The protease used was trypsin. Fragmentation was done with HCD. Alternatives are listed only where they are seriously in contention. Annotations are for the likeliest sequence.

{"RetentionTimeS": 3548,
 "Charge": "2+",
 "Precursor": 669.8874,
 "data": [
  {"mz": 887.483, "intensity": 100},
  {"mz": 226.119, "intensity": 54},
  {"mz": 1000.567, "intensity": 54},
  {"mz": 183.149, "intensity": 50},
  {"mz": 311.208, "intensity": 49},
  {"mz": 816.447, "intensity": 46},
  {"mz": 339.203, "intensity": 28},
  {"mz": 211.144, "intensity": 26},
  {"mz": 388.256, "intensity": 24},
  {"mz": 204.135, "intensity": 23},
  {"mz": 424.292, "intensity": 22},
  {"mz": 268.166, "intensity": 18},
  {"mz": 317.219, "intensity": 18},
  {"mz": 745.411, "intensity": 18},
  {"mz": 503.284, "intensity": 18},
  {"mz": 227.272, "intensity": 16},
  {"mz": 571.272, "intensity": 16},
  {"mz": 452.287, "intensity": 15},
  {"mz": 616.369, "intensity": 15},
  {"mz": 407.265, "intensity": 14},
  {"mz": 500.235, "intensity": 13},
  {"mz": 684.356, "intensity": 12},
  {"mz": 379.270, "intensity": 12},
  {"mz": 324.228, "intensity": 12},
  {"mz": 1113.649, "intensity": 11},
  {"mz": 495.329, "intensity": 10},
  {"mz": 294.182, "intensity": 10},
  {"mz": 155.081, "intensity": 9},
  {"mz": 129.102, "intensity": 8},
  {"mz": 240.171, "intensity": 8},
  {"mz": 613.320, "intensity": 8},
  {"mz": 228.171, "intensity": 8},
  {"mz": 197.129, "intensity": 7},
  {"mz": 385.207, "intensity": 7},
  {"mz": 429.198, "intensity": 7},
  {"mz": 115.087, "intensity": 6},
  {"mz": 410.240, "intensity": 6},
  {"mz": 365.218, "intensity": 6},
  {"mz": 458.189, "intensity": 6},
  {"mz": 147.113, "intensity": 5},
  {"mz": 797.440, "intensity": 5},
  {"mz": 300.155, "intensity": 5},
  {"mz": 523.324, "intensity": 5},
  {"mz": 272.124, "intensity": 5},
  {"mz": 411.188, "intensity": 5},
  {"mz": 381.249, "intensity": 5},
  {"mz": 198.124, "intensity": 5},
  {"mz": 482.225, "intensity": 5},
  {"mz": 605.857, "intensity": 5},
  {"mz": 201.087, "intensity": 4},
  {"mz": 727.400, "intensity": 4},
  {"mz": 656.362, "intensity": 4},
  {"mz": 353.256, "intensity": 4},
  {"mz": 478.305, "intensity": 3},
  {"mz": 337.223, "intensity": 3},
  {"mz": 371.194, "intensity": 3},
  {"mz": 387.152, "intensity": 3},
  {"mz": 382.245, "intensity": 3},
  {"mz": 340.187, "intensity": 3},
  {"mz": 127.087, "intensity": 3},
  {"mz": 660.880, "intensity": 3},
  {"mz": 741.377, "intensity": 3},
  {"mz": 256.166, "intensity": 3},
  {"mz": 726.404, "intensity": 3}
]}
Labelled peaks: {"y1 +K": 147.11, "y2 +G": 204.14, "y3 +L": 317.22, "y4 +A": 388.26, "y5 +D": 503.28, "y6 +L": 616.37, "y7 +E": 745.41, "y8 +A": 816.45, "y9 +A": 887.48, "y10 +L": 1000.57, "y11 +L": 1113.65, "y12^2+ +P": 605.86, "b3 +AGP": 226.12, "b4 +L": 339.20, "b5 +L": 452.29, "b6 +A": 523.32, "y1-H2O": 129.10, "y7-H2O": 727.40, "a3": 198.12, "a4": 311.21, "a5": 424.29, "a6": 495.33, "p-H2O^2+": 660.88, "GP-CO internal": 127.09, "GP internal": 155.08, "PL-CO internal": 183.15, "AE internal": 201.09, "PL internal": 211.14, "LAA internal": 256.17, "GPL internal": 268.17, "AAE internal": 272.12, "LDA internal": 300.16, "PLL internal": 324.23, "GPLL internal": 381.25, "LAAE internal": 385.21, "AELD internal": 429.20}
Sequence: AGPLLAAELDALGK
Match probability: 0.99
Molecular formula: C60H103N15O19; Theoretical neutral mass: 1337.7555 Da; Backbone bonds with an ion: 12 of 13; Specificity: one end was not made by the enzyme; Residues whose order the peaks leave open: A1-G2